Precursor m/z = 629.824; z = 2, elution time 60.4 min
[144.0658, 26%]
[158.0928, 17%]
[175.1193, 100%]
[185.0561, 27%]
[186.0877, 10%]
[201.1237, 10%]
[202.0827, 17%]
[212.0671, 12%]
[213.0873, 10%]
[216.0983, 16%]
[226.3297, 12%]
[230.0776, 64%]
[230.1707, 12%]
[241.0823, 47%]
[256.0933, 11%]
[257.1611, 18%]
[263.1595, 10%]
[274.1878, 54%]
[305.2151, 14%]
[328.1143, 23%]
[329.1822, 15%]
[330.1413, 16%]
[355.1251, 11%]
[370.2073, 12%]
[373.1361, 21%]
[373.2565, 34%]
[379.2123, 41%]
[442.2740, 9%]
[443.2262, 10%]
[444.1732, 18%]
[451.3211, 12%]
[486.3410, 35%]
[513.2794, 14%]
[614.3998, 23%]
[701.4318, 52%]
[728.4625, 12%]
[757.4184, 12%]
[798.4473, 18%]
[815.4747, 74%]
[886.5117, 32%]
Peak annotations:
y1 +R 175.1193
y2 +V 274.1878
y3 +V 373.2565
y4 +L 486.3410
y5 +Q 614.3998
y6 +S 701.4318
y7 +N 815.4747
y8 +A 886.5117
b1 +[Acetyl]-T 144.0658
b3 +DN 373.1361
b4 +A 444.1732
y1-NH3 158.0928
y2-NH3 257.1611
y7-NH3 798.4473
b2-H2O 241.0823
b3-H2O 355.1251
internal-NA 186.0877
internal-NS 202.0827
internal-SQ 216.0983
internal-DN 230.0776
internal-SQL 329.1822
internal-NSQ 330.1413
internal-NSQL 443.2262
Call: [Acetyl]-TDNANSQLVVR
Match probability: 0.99
Modified residues: acetylation on the N-terminus | Calculated monoisotopic mass: 1257.6313 Da | Intensity explained: 74% | Taxon: Rattus norvegicus | Measured neutral mass: 1257.633 Da | Residues the ladder does not order: D2-N3

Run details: Source organism: Rattus norvegicus. The sample: material: whole brain. Proteins were digested with trypsin. Acquisition: HCD on Orbitrap Fusion.